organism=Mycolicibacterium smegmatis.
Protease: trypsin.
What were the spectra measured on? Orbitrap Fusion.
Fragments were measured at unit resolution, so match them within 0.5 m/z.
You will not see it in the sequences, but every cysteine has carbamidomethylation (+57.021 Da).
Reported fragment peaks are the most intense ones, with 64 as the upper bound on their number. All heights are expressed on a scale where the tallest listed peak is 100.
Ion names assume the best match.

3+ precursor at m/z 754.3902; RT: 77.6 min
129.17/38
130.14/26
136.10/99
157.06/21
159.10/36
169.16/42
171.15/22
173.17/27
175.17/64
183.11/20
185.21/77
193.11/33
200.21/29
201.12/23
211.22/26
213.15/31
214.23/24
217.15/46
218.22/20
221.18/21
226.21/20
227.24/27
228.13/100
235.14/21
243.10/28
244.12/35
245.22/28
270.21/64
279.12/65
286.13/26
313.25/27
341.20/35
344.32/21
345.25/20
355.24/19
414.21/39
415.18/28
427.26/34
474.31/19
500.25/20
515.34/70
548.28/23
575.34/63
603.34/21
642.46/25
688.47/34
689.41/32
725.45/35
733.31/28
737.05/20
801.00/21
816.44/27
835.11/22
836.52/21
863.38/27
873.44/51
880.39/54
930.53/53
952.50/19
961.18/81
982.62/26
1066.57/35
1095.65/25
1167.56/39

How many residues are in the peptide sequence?
A total of 22 residues.

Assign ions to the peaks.
y1 175.17 | y3 345.25 | y3^2 173.17 | y4 474.31 | y5 575.34 | y6 688.47 | y7 816.44 | y8 873.44 | y9 930.53 | y18^2 961.18 | b2 213.15 | b3 270.21 | b4 341.20 | b4^2 171.15 | y1-H2O 157.06 | b17-H2O^2 835.11 | a2 185.21 | a4 313.25 | imm Y 136.10

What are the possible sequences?
LVGAPPGYIGYDQGGQLTEAVR, secure

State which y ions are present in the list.
y1, y3, y4, y5, y6, y7, y8, y9 and y18.